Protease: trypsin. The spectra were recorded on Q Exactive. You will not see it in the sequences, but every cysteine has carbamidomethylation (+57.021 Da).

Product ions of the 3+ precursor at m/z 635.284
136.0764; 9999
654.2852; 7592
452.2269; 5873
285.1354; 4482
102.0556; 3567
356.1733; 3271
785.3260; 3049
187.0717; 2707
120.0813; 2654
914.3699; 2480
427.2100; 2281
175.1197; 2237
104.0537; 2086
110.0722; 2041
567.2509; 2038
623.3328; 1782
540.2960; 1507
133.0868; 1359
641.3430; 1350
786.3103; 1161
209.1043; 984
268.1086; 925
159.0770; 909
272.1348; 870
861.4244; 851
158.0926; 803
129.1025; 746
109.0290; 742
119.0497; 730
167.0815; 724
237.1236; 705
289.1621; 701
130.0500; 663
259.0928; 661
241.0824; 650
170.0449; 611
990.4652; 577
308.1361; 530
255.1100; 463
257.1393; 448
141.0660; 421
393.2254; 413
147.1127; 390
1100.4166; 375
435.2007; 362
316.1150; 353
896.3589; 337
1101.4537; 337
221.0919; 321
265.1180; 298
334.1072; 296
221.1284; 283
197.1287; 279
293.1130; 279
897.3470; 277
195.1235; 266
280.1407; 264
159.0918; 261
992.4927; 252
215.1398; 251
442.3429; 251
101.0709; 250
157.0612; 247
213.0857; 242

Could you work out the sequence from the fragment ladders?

Precursor (3+) at m/z 635.284: neutral mass 1902.830 Da.

The y ions, taken from the C-terminus, build up from water plus a proton (19.018):
y1 175.1197: +156.1019 = R
y2 289.1621: +114.0424 = N
y3 452.2269: +163.0648 = Y
y4 567.2509: +115.0240 = D
y5 654.2852: +87.0343 = S
y6 785.3260: +131.0408 = M
y7 914.3699: +129.0439 = E
Last y -> MH+ (whole peptide): 989.47 = a stretch of undetermined residues

b ladder from the N-terminus, baseline proton = 1.007:
b2 285.1354: +284.1281 = a gap that could be F + H
b3 356.1733: +71.0379 = A
b4 427.2100: +71.0367 = A
b5 540.2960: +113.0860 = L/I
b6 641.3430: +101.0470 = T
b8 861.4244: +220.0814 = a gap that could be G + Y
b9 990.4652: +129.0408 = E

Combined: [284.1281 Da]AALT[220.0814 Da]EEMSDYNR. These steps give only the mass of each gap. Leu and Ile weigh the same, so both are written L.

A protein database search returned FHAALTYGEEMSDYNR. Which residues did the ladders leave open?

284.1281: FH, 284.127 by calculation
220.0814: YG, 220.085 by calculation
The peptide's calculated mass is 1902.821 Da.

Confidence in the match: 99%
Peak assignments: immonium E 102.06, immonium M 104.05, immonium H 110.07, immonium F 120.08, immonium Y 136.08, y1-NH3+ 158.09, int. GE-CO 159.08, y1+ 175.12, int. GE 187.07, int. LT-H2O 197.13, int. HA 209.10, int. LT 215.14, int. YG 221.09, int. TY-CO 237.12, int. EE-H2O 241.08, a2+ 257.14, int. EE 259.09, int. TY 265.12, y2-NH3+ 272.13, int. HAA 280.14, b2+ 285.14, y2+ 289.16, int. GEE 316.12, int. MSD 334.11, b3+ 356.17, int. HAAL 393.23, b4+ 427.21, y3-NH3+ 435.20, y3+ 452.23, b5+ 540.30, y4+ 567.25, b6-H2O+ 623.33, b6+ 641.34, y5+ 654.29, y6+ 785.33, b8+ 861.42, y7-H2O+ 896.36, y7-NH3+ 897.35, y7+ 914.37, b9+ 990.47